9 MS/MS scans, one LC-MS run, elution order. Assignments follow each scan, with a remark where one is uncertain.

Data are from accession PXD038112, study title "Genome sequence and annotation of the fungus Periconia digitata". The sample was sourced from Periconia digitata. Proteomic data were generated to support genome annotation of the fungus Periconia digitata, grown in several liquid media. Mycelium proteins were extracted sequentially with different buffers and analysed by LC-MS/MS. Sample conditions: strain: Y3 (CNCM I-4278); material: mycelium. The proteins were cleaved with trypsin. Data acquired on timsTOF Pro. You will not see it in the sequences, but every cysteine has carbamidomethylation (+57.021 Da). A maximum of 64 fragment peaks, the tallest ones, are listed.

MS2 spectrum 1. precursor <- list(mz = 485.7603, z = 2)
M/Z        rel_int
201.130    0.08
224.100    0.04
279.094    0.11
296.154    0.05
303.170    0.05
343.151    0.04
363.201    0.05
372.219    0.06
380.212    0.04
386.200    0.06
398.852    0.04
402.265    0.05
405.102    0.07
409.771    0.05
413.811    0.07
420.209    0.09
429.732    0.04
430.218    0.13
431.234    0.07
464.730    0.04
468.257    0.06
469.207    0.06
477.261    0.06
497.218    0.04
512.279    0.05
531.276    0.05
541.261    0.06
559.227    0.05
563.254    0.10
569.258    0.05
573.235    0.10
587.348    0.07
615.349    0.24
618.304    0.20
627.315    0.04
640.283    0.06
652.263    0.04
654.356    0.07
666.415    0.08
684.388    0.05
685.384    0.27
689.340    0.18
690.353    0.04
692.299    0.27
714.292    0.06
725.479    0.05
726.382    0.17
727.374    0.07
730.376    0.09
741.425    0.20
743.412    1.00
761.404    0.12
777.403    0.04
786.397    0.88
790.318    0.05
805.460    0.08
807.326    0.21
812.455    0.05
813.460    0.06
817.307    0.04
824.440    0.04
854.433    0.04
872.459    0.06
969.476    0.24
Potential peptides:
1. ASAGPGQAIAK: 90%
Modifications: none; Mass error: -18.8 ppm; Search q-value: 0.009; Protein's organism: Periconia digitata; Order not fixed by the main ion series: A1-S2, G6-Q7, A8-A10
What each peak is:
m/z 402.27: y4
m/z 477.26: prec-NH3^2
m/z 569.26: b7
m/z 587.35: y6
m/z 684.39: y7
m/z 741.43: y8
m/z 812.46: y9
m/z 824.44: b10

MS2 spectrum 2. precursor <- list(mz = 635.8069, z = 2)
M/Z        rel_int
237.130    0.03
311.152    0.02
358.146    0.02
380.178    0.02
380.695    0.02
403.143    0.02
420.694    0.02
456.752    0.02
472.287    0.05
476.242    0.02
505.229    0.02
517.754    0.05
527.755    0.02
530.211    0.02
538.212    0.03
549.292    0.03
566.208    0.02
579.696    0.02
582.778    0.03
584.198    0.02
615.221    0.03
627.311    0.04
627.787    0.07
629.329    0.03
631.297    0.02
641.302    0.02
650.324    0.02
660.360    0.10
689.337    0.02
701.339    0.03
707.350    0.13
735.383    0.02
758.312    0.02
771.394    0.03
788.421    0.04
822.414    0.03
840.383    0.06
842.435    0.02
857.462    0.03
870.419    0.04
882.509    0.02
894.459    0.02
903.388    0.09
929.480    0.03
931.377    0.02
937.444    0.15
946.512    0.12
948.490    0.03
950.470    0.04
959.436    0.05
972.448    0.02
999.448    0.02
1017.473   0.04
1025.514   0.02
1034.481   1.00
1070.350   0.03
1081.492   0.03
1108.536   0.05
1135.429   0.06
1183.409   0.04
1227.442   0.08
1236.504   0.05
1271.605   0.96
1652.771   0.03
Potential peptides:
1. HVPPPSSGHNEL: 90%
Modifications: none; Mass error: -8.6 ppm; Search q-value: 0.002; Protein's organism: Periconia digitata; Order not fixed by the main ion series: H1-V2, P5-L12
What each peak is:
m/z 237.13: b2
m/z 420.69: y8^2
m/z 517.75: y10^2
m/z 627.31: prec-NH3^2
m/z 840.38: y8
m/z 937.44: y9
m/z 1017.47: y10-NH3
m/z 1034.48: y10

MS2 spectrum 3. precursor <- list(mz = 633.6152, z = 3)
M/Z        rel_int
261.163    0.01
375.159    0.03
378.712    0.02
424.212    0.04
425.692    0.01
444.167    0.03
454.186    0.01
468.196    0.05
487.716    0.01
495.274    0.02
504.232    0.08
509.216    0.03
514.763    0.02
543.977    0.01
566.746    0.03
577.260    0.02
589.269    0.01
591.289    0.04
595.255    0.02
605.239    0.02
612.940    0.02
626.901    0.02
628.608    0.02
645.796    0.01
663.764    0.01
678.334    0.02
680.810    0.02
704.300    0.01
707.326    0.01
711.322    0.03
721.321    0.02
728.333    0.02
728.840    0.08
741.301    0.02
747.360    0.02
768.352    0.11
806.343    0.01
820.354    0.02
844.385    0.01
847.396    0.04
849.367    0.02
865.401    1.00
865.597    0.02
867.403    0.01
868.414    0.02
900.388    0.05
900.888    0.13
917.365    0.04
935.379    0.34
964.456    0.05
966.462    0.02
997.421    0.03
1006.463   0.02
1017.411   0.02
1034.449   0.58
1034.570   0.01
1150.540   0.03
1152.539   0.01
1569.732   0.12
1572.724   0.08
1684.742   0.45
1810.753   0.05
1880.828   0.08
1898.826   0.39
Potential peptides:
1. VDDNPAHGEVPGTDAYNK: 99%
Modifications: none; Mass error: -10.8 ppm; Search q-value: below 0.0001; Protein's organism: Periconia digitata; Order not fixed by the main ion series: P5-H7, T13-A15, Y16-K18
What each peak is:
m/z 375.16: b7^2
m/z 424.21: y3
m/z 444.17: b4
m/z 468.20: b9^2
m/z 509.22: b10-NH3^2
m/z 711.32: y6
m/z 728.33: y14^2
m/z 768.35: y7
m/z 806.34: b8
m/z 847.40: y8-H2O
m/z 865.40: y8
m/z 900.39: y17^2
m/z 917.37: b9-H2O
m/z 935.38: b9
m/z 964.46: y9
m/z 1017.41: b10-NH3
m/z 1034.45: b10
m/z 1150.54: y11
m/z 1569.73: y15
m/z 1684.74: y16
m/z 1898.83: prec

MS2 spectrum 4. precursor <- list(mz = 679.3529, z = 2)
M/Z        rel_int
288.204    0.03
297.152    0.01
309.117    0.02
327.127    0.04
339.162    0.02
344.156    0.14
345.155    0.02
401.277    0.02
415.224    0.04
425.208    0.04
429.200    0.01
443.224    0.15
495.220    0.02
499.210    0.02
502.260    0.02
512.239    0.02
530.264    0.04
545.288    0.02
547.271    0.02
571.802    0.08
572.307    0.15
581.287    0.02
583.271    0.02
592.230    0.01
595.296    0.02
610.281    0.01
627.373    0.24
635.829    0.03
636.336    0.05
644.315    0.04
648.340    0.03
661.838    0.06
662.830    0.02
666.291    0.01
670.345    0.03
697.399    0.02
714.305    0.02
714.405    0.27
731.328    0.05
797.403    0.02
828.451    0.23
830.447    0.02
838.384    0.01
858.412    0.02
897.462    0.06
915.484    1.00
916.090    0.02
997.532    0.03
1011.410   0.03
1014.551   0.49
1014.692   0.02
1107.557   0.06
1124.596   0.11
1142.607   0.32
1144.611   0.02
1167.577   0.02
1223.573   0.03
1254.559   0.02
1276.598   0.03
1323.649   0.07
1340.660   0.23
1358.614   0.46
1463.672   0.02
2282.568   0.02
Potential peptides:
1. SQQVSNSPEIIR: 99%
Modifications: none; Mass error: -6.3 ppm; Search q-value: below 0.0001; Protein's organism: Periconia digitata; Order not fixed by the main ion series: P8-E9, I11-R12
What each peak is:
m/z 288.20: y2
m/z 327.13: b3-NH3
m/z 344.16: b3
m/z 401.28: y3
m/z 415.22: a4
m/z 425.21: b4-H2O
m/z 443.22: b4
m/z 502.26: a5
m/z 512.24: b5-H2O
m/z 530.26: b5
m/z 571.80: y10^2
m/z 627.37: y5
m/z 635.83: y11^2
m/z 670.35: prec-H2O^2
m/z 697.40: y6-NH3
m/z 714.31: b7-NH3
m/z 714.41: y6
m/z 731.33: b7
m/z 828.45: y7
m/z 897.46: y8-H2O
m/z 915.48: y8
m/z 997.53: y9-NH3
m/z 1014.55: y9
m/z 1124.60: y10-H2O
m/z 1142.61: y10

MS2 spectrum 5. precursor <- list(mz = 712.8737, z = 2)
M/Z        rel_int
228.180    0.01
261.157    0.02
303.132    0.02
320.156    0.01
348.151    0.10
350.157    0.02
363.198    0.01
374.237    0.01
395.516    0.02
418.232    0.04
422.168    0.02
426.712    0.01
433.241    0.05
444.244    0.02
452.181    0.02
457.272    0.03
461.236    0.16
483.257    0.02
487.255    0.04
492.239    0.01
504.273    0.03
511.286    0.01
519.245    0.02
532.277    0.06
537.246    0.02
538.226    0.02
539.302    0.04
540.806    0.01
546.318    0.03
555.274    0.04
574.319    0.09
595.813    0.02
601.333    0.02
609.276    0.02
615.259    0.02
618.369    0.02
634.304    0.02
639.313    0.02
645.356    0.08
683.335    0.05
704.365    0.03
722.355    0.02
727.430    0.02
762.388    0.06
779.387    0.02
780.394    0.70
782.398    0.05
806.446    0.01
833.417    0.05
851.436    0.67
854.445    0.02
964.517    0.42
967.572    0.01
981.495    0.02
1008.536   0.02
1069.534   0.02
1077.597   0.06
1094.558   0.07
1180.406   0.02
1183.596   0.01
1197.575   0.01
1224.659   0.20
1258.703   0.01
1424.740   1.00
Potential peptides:
1. AEFLLAPQHSSPK: 99%
Modifications: none; Mass error: -9.2 ppm; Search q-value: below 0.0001; Protein's organism: Periconia digitata; Order not fixed by the main ion series: A1-E2, S11-K13
What each peak is:
m/z 261.16: int(FL)
m/z 320.16: a3
m/z 348.15: b3
m/z 418.23: y4
m/z 433.24: a4
m/z 461.24: b4
m/z 504.27: b9^2
m/z 539.30: y10^2
m/z 555.27: y5
m/z 574.32: b5
m/z 645.36: b6
m/z 683.34: y6
m/z 704.37: prec-NH3^2
m/z 762.39: y7-H2O
m/z 780.39: y7
m/z 833.42: y8-H2O
m/z 851.44: y8
m/z 964.52: y9
m/z 1077.60: y10
m/z 1094.56: b10
m/z 1224.66: y11
m/z 1424.74: prec

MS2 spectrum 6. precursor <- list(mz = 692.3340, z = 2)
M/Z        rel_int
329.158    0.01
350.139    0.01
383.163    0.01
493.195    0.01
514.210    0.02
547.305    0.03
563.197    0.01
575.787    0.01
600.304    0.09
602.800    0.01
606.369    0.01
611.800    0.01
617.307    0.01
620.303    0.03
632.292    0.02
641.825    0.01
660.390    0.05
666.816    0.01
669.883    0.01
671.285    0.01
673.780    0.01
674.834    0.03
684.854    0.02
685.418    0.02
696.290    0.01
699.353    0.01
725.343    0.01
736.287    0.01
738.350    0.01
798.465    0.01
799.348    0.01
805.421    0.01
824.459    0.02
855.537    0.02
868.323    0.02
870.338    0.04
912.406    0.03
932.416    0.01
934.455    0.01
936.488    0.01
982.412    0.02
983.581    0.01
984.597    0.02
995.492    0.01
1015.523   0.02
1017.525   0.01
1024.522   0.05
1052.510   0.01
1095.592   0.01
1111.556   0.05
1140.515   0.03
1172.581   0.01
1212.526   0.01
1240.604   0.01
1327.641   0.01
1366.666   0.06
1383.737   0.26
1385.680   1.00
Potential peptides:
1. GSQSSNYLGETLK: 90%
Modifications: none; Mass error: -10.3 ppm; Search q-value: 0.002; Protein's organism: Periconia digitata; Order not fixed by the main ion series: G1-S2, S5-Y7, G9-K13
What each peak is:
m/z 547.31: y5
m/z 611.80: y11-NH3^2
m/z 620.30: y11^2
m/z 660.39: y6
m/z 1024.52: y9
m/z 1111.56: y10

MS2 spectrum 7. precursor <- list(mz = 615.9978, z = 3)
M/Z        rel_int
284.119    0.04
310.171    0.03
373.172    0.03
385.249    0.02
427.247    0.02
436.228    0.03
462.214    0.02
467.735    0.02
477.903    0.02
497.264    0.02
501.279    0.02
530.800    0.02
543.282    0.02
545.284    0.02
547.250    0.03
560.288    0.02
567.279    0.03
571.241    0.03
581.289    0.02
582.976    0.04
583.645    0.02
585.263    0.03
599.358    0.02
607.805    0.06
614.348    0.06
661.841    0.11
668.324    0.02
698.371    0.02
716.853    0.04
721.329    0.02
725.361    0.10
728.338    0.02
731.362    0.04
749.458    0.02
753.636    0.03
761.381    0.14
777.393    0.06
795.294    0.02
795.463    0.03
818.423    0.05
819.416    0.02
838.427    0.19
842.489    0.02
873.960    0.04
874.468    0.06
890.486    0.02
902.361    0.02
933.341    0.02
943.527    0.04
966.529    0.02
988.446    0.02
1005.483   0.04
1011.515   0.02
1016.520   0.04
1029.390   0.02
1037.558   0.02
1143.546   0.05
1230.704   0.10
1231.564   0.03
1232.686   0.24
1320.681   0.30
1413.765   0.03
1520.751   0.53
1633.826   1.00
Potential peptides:
1. VLIAEPEGAKPVSGTSYK: 99%
Modifications: none; Mass error: -9.1 ppm; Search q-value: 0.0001; Protein's organism: Periconia digitata; Order not fixed by the main ion series: P6-G8, P11-S16, Y17-K18
What each peak is:
m/z 310.17: y2
m/z 545.28: y16^3
m/z 582.98: y17^3
m/z 716.85: y14-NH3^2
m/z 725.36: y14^2
m/z 838.43: y8
m/z 873.96: y17^2
m/z 874.47: y17^2 M+1
m/z 966.53: y9
m/z 1037.56: y10
m/z 1320.68: y13
m/z 1520.75: y15
m/z 1633.83: y16

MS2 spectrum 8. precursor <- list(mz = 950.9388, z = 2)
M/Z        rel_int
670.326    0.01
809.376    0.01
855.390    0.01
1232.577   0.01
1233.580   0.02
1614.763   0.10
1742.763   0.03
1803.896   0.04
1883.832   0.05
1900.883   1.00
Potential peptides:
1. GTQPDGLWEDSPETLQK: 60%
What each peak is:
m/z 855.39: b8
m/z 1232.58: y10
m/z 1233.58: y10 M+1
m/z 1614.76: y14
m/z 1900.88: prec

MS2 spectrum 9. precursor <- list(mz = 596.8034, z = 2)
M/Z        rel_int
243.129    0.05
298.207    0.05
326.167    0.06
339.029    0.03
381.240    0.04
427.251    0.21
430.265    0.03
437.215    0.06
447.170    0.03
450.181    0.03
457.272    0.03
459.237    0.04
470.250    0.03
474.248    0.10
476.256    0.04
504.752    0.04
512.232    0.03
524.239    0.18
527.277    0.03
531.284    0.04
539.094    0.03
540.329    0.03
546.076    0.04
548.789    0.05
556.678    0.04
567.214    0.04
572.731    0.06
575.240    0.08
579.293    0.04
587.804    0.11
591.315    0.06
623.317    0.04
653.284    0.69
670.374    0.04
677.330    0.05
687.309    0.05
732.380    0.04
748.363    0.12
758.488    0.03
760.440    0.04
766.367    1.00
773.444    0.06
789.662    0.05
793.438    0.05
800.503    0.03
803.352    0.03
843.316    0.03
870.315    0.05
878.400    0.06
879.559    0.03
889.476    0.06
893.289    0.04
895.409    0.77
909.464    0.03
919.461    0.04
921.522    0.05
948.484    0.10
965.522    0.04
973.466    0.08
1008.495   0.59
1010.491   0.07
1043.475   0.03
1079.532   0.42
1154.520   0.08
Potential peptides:
1. IALELESFDR: 99%
Modifications: none; Mass error: -17.8 ppm; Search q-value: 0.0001; Protein's organism: Periconia digitata; Order not fixed by the main ion series: F8-R10
What each peak is:
m/z 298.21: b3
m/z 427.25: b4
m/z 437.22: y3
m/z 504.75: y8^2
m/z 524.24: y4
m/z 540.33: b5
m/z 587.80: prec-H2O^2
m/z 653.28: y5
m/z 748.36: y6-H2O
m/z 766.37: y6
m/z 878.40: y7-NH3
m/z 895.41: y7
m/z 1008.50: y8
m/z 1079.53: y9